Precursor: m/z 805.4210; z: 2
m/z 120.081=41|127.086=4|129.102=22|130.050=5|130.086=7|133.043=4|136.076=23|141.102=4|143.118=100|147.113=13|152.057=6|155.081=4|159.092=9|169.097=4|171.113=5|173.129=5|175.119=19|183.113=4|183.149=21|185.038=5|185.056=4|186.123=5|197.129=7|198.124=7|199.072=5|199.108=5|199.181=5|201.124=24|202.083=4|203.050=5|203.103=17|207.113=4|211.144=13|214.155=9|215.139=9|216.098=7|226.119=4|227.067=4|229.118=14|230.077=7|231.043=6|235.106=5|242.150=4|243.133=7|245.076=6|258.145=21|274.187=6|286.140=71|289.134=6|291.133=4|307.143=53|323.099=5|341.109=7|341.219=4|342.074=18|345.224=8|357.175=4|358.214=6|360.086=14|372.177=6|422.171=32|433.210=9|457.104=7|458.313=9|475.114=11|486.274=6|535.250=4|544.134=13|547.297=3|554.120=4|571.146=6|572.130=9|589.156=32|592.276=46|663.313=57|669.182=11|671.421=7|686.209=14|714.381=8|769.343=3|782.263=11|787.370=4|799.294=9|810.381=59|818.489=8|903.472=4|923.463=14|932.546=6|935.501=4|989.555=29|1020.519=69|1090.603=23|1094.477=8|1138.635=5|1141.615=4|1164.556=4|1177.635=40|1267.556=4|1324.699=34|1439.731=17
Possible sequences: {"(+57.02)-LDFSTGNFNVLAVR": "highly likely, 85%"}
Calculated monoisotopic mass: 1608.8260 Da | Matched intensity: 33% | Bonds covered: 11 of 13 | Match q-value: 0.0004 | Taxon: Mus musculus | Observed mass: 1608.827 Da | Residues whose order the peaks leave open: G6-N7, N9-V10
Matched peaks:
175.119	y1
274.187	y2
345.224	y3
458.313	y4
671.421	y6
818.489	y7
989.555	y9
1090.603	y10
1177.635	y11
1324.699	y12
1439.731	y13
171.113	b1
286.140	b2
433.210	b3
143.118	a1
258.145	a2
120.081	immonium F

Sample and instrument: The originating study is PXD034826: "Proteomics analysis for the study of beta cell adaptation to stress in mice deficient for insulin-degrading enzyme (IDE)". The sample originates from Mus musculus. Sample details: strain: NOD; material: pancreatic islets. Digest: trypsin. The measurements were made on timsTOF. Processing: isotope clusters collapsed and converted to charge 1; other peaks left as measured.